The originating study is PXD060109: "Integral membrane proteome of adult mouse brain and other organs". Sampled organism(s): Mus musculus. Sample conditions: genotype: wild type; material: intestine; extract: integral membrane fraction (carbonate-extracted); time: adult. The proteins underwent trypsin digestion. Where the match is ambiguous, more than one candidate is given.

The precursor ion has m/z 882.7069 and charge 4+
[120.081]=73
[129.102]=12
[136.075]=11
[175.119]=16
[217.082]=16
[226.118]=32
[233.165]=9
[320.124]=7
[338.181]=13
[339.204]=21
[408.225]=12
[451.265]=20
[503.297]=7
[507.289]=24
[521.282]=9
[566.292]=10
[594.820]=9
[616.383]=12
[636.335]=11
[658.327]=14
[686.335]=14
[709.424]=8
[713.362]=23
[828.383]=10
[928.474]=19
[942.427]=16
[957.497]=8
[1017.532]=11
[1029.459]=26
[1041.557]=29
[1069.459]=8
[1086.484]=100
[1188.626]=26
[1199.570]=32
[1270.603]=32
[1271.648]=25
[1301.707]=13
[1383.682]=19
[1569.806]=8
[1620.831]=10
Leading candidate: SELENIKNIFIFGDPQLSVIALGSNDFDIYR (0.99)
Monoisotopic mass: 3526.7984 Da | Cleavages seen: 19 of 30 | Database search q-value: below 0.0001 | Species: Mus musculus | Order taken from the database: S1-E2, L3-I6, K7-N8, F12-D14, P15-V19
Fragment assignments: {"imm F": 120.081, "imm Y": 136.075, "y1": 175.119, "b2": 217.082, "internal PQ": 226.118, "internal FGD": 320.124, "y2": 338.181, "internal PQL": 339.204, "internal FIF": 408.225, "y3": 451.265, "internal KNIF": 503.297, "b9++": 521.282, "y4": 566.292, "b10++": 594.820, "b6": 686.335, "y5": 713.362, "y6": 828.383, "b8": 928.474, "y7": 942.427, "y8": 1029.459, "b9": 1041.557, "y9-NH3": 1069.459, "y9": 1086.484, "b10": 1188.626, "y10": 1199.570, "y11": 1270.603, "b11": 1301.707, "y12": 1383.682, "b14": 1620.831}